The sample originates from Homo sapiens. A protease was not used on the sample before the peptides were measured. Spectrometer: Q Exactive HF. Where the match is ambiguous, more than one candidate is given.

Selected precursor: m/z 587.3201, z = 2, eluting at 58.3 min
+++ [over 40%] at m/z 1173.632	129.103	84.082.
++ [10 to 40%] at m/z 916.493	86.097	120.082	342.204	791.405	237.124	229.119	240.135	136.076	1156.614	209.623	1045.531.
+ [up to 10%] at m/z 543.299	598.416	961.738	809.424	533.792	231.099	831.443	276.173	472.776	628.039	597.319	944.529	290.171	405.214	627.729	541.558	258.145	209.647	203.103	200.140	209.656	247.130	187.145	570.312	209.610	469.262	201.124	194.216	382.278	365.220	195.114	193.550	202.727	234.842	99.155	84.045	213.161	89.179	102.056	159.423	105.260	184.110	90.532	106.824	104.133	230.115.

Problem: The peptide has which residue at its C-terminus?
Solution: Residue: alanine (A).

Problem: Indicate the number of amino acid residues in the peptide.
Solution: Length: 9 residues.

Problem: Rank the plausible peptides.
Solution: KEFEKFKFA
Match probability: 99%

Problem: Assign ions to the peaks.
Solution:
m/z 237.124: y2
m/z 365.220: y3
m/z 916.493: y7
m/z 1045.531: y8
m/z 258.145: b2
m/z 405.214: b3
m/z 809.424: b6
m/z 469.262: b7++
m/z 240.135: b2-H2O
m/z 791.405: b6-H2O
m/z 533.792: b8-H2O++
m/z 1173.632: p
m/z 84.045: imm(E-H2O)
m/z 84.082: imm(K-NH3)
m/z 102.056: imm(E)
m/z 120.082: imm(F)

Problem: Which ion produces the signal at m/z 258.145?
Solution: You are looking at b2 at m/z 258.145, which corresponds to the first 2 residues (KE), charge 1+.

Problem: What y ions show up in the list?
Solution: y2, y3, y7 and y8.